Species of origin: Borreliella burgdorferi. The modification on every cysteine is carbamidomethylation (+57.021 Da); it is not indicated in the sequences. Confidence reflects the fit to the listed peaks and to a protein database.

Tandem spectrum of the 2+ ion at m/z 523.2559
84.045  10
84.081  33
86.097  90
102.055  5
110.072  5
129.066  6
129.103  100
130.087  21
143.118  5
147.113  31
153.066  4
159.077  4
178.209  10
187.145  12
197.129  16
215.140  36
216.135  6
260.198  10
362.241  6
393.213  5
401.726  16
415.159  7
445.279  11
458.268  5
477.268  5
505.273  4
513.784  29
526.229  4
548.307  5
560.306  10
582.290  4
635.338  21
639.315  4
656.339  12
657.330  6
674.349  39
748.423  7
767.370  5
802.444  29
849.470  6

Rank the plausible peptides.
#1 (+42.01)-DTINN(+0.98)QIGK (0.85)

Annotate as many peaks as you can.
84.05 Imm-Q-NH3; 84.08 Imm-K-NH3; 86.10 Imm-L/I; 129.10 y1-H2O; 130.09 y1-NH3; 147.11 y1; 445.28 y4; 560.31 y5; 657.33 y6-NH3; 674.35 y6

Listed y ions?
y1, y4, y5 and y6.

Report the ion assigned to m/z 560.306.
The peak at m/z 560.306 is assigned to y5, which represents the last 5 residues (NQIGK), charge 1+.